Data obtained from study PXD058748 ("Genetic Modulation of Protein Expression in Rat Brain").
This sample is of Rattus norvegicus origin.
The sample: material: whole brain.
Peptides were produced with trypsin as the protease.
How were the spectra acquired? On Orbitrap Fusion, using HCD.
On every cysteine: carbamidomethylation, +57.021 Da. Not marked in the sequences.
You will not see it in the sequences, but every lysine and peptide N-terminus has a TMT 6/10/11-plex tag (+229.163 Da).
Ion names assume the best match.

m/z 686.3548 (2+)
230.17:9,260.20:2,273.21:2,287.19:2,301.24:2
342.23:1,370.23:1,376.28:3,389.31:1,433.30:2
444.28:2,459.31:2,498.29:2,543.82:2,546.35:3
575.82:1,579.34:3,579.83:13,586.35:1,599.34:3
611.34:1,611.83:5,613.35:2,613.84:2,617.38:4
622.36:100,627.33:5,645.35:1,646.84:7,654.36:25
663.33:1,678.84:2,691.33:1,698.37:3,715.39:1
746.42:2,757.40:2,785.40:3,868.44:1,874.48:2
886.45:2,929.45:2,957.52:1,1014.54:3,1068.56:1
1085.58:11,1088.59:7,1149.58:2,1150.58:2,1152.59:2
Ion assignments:
| m/z | ion |
|---|---|
| 376.28 | y1 |
| 287.19 | b1 |
| 691.33 | b4 |
| 459.31 | y2-CH4SO |
| 546.35 | y3-CH4SO |
| 617.38 | y4-CH4SO |
| 746.42 | y5-CH4SO |
| 874.48 | y6-CH4SO |
| 370.23 | b2-CH4SO |
| 498.29 | b3-CH4SO |
| 627.33 | b4-CH4SO |
| 698.37 | b5-CH4SO |
| 785.40 | b6-CH4SO |
| 663.33 | a4 |
| 654.36 | parent-CH4SO++ |
| 230.17 | intact tag |
Possible peptides:
1) GM[Oxidation]QEASM[Oxidation]K (90%)
Elemental formula: C50[13C]8H100N12[15N]2O19S2
Calculated mass: 1370.6940 Da
Backbone bonds with an ion: 3 of 7
Protein match: Amphiphysin (Amph, O08838)
Residues: 69-76
Organism: Rattus norvegicus
Precursor neutral mass: 1370.695 Da